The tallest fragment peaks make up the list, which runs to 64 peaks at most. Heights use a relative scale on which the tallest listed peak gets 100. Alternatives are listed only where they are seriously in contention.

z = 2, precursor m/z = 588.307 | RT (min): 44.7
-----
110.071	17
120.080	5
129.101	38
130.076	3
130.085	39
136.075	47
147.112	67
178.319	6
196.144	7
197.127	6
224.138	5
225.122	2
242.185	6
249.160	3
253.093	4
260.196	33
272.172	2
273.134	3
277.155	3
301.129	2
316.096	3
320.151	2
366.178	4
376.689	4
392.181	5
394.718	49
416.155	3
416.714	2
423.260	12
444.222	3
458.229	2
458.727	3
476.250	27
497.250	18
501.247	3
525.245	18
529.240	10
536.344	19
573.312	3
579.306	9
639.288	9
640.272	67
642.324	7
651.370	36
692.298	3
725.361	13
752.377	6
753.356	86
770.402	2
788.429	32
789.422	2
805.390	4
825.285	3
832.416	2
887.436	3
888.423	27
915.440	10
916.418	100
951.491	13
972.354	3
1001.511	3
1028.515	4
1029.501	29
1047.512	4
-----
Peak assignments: 147.112 is y1, 260.196 is y2, 423.260 is y3, 536.344 is y4, 651.370 is y5, 788.429 is y6, 394.718 is y6 2+, 951.491 is y7, 476.250 is y7 2+, 225.122 is b2, 525.245 is b4, 640.272 is b5, 753.356 is b6, 916.418 is b7, 1029.501 is b8, 129.101 is y1-H2O, 130.085 is y1-NH3, 242.185 is y2-H2O, 197.127 is a2, 497.250 is a4, 725.361 is a6, 888.423 is a7, 1001.511 is a8, 579.306 is prec-H2O 2+, 249.160 is int. LY-CO, 253.093 is int. HD, 273.134 is int. YH-CO, 277.155 is int. LY, 301.129 is int. YH, 366.178 is int. HDL, 392.181 is int. DLY, 416.155 is int. YHD, 529.240 is int. LYHD, 110.071 is H immonium, 136.075 is Y immonium
Putative IDs:
1. (pyro)-QLYHDLYLK (0.99)
PTMs: cyclisation to pyroglutamate on the N-terminus
Calculated monoisotopic mass: 1174.6023 Da
Bonds covered: 7 of 8
Observed mass: 1174.599 Da
Residues whose order the peaks leave open: Q1-L2

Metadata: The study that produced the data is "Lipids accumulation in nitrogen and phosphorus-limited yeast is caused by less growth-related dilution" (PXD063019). Species in the dataset: Yarrowia lipolytica and Rhodotorula toruloides. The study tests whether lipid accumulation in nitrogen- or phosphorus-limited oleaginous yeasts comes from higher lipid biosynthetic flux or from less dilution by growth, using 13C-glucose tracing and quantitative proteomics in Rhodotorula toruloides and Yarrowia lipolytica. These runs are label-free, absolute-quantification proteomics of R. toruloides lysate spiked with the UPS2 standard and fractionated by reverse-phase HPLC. Conditions of this sample: strain: IFO0880; material: cells; method: label-free data-dependent acquisition, Orbitrap Fusion Lumos. Protease for the digest: trypsin. Fragmentation by HCD.